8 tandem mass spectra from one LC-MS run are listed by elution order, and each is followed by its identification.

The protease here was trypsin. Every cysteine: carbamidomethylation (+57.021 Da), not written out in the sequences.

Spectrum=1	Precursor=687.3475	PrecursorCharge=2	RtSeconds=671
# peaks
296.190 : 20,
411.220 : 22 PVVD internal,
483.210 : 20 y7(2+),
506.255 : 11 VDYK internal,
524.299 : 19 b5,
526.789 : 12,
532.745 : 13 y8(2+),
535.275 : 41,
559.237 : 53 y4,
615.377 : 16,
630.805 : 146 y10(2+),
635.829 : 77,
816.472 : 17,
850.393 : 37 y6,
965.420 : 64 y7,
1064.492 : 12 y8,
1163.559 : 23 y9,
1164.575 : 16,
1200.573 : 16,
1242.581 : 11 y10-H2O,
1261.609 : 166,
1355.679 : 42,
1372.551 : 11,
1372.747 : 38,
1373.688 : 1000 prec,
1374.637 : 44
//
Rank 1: LPVVDYKHCSR, probability 0.99
Modified residues: only the fixed ones
Elemental formula: C60H96N18O17S
Protein's organism: Homo sapiens

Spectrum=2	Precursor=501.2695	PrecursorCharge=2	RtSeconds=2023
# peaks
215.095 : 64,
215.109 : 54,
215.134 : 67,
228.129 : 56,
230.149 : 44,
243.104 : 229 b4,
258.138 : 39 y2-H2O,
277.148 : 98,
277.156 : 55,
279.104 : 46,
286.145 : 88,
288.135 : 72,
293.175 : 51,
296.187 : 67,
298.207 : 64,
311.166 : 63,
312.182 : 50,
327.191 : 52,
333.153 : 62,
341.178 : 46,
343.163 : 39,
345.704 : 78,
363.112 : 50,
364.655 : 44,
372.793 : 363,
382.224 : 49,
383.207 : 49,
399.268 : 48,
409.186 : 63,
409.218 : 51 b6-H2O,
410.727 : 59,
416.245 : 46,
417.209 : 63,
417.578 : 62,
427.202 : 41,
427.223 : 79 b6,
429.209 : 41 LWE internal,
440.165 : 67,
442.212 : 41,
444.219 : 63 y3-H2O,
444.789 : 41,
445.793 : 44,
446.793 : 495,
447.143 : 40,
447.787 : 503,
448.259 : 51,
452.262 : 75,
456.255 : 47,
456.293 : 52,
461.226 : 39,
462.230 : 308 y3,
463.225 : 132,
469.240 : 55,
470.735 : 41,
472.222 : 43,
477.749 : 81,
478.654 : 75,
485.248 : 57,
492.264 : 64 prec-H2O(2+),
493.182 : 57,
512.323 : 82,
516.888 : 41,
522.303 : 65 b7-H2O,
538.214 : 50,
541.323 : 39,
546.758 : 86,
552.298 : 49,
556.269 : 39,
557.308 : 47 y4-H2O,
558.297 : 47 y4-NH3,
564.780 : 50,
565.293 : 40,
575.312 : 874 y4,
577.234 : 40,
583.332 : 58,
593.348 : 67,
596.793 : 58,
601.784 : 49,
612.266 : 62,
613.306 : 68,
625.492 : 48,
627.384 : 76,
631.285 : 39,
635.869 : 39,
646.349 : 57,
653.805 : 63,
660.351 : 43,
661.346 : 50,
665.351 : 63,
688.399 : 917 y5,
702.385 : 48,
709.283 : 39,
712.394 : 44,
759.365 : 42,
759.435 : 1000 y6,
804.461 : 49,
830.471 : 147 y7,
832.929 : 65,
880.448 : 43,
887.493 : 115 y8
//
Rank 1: GGGAALLWEK, probability 0.99
Modified residues: none
Elemental formula: C46H72N12O13

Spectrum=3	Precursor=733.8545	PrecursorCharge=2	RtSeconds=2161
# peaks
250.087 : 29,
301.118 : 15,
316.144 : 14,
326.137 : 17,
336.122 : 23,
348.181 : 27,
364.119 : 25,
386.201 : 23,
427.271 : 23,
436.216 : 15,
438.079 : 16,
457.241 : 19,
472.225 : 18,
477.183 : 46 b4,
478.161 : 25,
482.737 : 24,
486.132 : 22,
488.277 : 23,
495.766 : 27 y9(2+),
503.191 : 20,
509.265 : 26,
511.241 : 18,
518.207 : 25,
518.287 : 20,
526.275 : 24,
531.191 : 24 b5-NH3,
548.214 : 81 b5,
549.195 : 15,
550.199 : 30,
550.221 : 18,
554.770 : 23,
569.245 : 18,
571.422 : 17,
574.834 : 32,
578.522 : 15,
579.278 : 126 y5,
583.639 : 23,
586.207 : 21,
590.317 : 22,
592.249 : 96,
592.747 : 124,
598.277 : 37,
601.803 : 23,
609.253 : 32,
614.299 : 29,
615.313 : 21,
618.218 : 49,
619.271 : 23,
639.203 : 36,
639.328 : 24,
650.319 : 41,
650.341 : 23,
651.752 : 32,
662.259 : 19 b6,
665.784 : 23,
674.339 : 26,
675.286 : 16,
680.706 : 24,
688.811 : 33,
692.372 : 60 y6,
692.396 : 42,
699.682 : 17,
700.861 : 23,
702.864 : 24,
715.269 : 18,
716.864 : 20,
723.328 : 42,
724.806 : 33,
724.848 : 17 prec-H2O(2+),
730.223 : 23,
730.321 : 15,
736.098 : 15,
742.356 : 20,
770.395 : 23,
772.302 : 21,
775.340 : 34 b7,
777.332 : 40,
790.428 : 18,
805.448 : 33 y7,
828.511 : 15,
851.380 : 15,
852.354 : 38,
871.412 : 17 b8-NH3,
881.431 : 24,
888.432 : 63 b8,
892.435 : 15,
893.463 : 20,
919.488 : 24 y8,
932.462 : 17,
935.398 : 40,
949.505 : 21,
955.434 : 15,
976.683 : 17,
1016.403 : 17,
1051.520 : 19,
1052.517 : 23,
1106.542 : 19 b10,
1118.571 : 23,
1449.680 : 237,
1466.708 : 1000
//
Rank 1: [Gln->pyro-Glu]-QHNNANIIAFGER, probability 0.90
Modified residues: cyclisation to pyroglutamate on the N-terminus
Elemental formula: C63H95N21O20

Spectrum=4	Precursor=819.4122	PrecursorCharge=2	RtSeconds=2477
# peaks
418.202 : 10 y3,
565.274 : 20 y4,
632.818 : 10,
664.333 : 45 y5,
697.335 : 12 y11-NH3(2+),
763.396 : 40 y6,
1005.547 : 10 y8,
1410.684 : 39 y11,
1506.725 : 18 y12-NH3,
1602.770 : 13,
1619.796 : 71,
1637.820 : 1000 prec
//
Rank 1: NLFEENKVVFNER, probability 0.90
Modified residues: none
Elemental formula: C73H112N20O23

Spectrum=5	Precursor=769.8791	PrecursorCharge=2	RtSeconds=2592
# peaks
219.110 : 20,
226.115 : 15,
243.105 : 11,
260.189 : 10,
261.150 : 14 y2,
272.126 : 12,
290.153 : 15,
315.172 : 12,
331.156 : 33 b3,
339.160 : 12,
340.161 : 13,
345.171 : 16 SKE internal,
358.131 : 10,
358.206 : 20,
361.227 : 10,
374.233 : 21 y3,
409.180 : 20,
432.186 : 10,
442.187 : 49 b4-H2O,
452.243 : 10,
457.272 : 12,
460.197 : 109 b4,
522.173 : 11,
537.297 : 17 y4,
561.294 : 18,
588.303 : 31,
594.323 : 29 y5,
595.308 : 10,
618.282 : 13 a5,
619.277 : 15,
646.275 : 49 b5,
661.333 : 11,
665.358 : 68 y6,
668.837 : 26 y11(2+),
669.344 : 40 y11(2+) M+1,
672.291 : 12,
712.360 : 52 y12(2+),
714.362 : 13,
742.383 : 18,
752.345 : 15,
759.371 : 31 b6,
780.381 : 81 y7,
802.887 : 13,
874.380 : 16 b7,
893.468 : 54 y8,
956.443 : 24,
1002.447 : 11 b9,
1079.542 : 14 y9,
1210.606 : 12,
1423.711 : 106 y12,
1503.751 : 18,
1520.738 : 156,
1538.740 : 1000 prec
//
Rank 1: DSKEWLDAGYLNK, probability 0.99
Modified residues: none
Elemental formula: C69H103N17O23

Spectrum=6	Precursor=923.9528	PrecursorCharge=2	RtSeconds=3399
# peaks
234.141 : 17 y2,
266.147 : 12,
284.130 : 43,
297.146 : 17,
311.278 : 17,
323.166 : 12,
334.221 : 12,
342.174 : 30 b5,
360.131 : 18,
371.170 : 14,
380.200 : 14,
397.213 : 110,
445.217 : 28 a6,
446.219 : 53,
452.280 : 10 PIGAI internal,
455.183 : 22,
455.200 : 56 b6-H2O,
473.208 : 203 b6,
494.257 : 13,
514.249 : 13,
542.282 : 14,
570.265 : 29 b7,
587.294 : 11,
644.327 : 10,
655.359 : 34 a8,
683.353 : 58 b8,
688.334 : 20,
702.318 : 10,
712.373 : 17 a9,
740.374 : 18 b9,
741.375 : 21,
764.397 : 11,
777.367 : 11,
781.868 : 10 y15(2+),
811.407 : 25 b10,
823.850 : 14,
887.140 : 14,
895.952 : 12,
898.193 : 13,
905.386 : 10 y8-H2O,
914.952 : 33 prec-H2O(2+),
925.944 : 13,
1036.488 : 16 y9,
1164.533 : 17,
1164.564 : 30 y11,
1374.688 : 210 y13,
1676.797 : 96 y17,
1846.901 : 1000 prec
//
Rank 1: GLGGGMPIGAICATEEVSK, probability 0.99
Modified residues: only the fixed ones
Elemental formula: C77H131N21O27S2

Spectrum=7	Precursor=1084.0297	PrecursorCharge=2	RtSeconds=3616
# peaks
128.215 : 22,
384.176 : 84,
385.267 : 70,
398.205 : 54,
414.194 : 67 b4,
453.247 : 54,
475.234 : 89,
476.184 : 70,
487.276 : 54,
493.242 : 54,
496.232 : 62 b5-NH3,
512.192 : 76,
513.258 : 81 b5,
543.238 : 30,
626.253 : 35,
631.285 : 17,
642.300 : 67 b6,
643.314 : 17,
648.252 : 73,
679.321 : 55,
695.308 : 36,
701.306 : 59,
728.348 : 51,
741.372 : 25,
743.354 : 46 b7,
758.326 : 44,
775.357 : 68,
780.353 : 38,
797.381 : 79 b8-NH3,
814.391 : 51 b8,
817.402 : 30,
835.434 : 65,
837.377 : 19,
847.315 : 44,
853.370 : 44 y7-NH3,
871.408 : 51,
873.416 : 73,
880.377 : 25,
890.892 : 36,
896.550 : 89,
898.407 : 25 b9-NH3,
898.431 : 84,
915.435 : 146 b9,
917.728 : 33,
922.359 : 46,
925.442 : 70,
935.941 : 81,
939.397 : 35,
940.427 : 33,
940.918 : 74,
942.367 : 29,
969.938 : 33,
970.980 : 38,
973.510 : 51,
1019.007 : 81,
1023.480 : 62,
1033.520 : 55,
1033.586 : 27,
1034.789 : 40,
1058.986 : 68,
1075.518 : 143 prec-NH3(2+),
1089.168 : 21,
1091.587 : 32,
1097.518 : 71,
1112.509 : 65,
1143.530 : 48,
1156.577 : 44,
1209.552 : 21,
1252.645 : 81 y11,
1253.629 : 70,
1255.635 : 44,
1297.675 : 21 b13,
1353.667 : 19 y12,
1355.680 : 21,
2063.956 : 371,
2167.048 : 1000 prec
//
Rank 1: NIADVETATPATINTYDVMK, probability 0.90
Modified residues: none
Elemental formula: C93H151N23O34S

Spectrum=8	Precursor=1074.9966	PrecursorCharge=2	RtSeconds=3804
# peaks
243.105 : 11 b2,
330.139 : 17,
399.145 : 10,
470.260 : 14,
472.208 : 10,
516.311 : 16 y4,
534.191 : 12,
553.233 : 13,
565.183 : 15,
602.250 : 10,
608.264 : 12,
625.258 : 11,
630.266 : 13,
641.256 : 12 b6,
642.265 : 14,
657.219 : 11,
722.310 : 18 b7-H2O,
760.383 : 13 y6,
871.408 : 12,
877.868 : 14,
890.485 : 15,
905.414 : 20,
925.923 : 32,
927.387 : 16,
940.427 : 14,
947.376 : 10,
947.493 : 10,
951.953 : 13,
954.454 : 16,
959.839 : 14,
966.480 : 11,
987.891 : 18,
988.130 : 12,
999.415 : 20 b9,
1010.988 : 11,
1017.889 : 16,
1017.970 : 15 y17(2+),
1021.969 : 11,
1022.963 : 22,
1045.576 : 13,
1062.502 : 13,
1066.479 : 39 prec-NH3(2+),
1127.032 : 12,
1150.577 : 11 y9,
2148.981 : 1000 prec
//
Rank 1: NQGPEDVCVLNYEDEVLR, probability 0.90
Modified residues: only the fixed ones
Elemental formula: C90H141N25O34S